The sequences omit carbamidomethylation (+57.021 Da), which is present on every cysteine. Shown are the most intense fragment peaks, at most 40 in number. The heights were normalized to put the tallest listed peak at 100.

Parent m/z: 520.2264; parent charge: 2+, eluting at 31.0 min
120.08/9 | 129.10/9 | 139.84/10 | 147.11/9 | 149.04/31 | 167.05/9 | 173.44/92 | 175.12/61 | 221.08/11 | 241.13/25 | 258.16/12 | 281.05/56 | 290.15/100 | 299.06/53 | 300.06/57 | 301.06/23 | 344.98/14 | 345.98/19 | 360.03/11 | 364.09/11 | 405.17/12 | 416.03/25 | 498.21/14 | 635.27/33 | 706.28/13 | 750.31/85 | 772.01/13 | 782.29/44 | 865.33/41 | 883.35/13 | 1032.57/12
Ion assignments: [(175.12, "y1"), (290.15, "y2"), (405.17, "y3"), (782.29, "y6"), (258.16, "b2"), (635.27, "b5"), (750.31, "b6"), (865.33, "b7"), (241.13, "b2-NH3"), (120.08, "F immonium")]
Ranking:
1. TRFDDDDR | fairly confident, 95%
Modifications: none | Formula: C41H62N14O18 | Theoretical neutral mass: 1038.4367 Da | Matched intensity: 46% | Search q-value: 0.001 | Protein: Lupus La protein homolog (Ssb, P32067) | Location: 377-384 | Neutral mass: 1038.438 Da | Stretches of unproven order: T1-R2, F3-D5

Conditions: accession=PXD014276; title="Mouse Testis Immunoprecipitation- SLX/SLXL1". Taxon: Mus musculus. Conditions of this sample: material: testis lysate; treatment: SLX/SLXL1 antibody immunoprecipitation. The protein sample was treated with trypsin for digestion. Precursors were fragmented using HCD.